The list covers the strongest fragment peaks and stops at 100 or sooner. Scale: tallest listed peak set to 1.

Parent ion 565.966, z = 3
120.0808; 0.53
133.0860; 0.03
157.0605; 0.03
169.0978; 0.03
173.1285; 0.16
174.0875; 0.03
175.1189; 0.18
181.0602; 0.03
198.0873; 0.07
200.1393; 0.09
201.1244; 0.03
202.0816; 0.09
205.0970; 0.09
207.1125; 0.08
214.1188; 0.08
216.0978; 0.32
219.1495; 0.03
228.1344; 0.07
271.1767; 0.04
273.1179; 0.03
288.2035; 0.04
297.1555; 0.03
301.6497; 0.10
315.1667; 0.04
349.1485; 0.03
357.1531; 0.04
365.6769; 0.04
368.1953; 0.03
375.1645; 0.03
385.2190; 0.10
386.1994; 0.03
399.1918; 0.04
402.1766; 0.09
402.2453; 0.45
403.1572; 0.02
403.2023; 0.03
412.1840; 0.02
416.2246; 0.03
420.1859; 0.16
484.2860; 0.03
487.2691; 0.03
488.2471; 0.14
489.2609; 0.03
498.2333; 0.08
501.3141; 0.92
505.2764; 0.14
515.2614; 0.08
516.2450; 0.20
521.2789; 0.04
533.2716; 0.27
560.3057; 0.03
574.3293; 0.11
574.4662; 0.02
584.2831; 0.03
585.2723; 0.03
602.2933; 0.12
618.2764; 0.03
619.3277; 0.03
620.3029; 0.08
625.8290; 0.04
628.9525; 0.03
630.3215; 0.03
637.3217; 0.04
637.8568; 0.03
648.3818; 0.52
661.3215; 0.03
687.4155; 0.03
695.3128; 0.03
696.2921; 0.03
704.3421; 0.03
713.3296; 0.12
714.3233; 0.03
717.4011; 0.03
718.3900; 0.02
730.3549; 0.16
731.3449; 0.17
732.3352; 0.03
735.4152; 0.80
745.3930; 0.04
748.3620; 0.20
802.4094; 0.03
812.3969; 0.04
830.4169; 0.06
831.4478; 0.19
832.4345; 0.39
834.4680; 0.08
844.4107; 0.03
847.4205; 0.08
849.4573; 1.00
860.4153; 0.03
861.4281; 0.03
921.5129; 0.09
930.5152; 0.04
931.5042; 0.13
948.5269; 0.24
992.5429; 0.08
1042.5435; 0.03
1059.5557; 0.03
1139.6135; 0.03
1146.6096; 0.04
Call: FGTNISQVNSFVNLR
Chance of being right: 99%
Not ruled out: none found
Modifications: none | Formula: C75H118N22O23 | Monoisotopic mass: 1694.8740 Da | Cleavages seen: 12 of 14 | Protein: Zinc finger protein 202 (ZNF202, O95125) | Residues: 370-384 | Measured neutral mass: 1694.876 Da | Order not shown by the fragments: F1-G2, T3-N4
Fragment ions: 175.1189: y1; 288.2035: y2; 402.2453: y3; 501.3141: y4; 648.3818: y5; 735.4152: y6; 849.4573: y7; 948.5269: y8; 205.0970: b2; 420.1859: b4; 533.2716: b5; 620.3029: b6; 748.3620: b7; 271.1767: y2-NH3; 385.2190: y3-NH3; 484.2860: y4-NH3; 717.4011: y6-H2O; 718.3900: y6-NH3; 831.4478: y7-H2O; 832.4345: y7-NH3; 416.2246: y7-H2O²⁺; 930.5152: y8-H2O; 931.5042: y8-NH3; 1059.5557: y9-NH3; 402.1766: b4-H2O; 403.1572: b4-NH3; 515.2614: b5-H2O; 516.2450: b5-NH3; 602.2933: b6-H2O; 730.3549: b7-H2O; 505.2764: a5; 173.1285: IS-CO internal; 174.0875: NS-CO internal; 198.0873: TN-H2O internal; 200.1393: NI-CO internal; 201.1244: IS internal; 202.0816: NS internal; 214.1188: VN internal; 216.0978: TN internal; 228.1344: NI internal; 273.1179: GTN internal; 297.1555: NIS-H2O internal; 315.1667: NIS internal; 349.1485: NSF internal; 120.0808: F immonium

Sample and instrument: The sample is from Homo sapiens. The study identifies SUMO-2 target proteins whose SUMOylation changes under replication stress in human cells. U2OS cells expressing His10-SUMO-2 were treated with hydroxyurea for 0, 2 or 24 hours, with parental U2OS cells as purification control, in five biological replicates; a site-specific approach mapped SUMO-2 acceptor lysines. Digestion enzyme: trypsin. Fragment ions were generated by HCD.